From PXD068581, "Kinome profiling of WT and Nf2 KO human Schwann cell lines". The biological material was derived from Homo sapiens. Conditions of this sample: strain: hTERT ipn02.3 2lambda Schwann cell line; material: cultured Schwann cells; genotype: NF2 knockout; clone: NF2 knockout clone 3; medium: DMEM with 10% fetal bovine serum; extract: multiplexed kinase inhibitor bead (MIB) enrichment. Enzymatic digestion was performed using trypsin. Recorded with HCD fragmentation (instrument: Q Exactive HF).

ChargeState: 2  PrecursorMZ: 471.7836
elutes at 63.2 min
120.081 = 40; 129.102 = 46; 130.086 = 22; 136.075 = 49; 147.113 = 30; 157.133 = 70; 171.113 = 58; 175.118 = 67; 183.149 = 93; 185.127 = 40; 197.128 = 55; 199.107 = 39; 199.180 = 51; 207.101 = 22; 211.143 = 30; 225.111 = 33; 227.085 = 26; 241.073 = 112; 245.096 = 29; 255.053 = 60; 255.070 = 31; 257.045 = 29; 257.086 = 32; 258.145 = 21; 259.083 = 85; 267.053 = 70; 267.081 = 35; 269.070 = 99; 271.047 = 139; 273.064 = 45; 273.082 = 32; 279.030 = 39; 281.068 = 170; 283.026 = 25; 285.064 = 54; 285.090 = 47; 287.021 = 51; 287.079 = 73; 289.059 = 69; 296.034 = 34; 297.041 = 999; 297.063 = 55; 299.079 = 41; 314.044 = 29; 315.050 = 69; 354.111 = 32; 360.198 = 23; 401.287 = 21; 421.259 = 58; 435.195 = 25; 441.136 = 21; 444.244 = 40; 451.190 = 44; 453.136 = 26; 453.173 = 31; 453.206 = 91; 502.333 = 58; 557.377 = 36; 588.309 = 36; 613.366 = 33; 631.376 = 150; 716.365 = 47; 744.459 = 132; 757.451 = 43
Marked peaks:
y(1)+ +R	175.118
y(3)+ +LI	401.287
y(4)+ +T	502.333
y(5)+ +E	631.376
y(6)+ +I	744.459
y(7)++ +P	421.259
b(2)+ +TP	199.107
y(5)-H2O+	613.366
a(2)+	171.113
Best match: TPIETLIR
Confidence: probable
Modified residues: none; Chemical formula: C42H75N11O13; Explained intensity: 14%; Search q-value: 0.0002; Order not shown by the fragments: none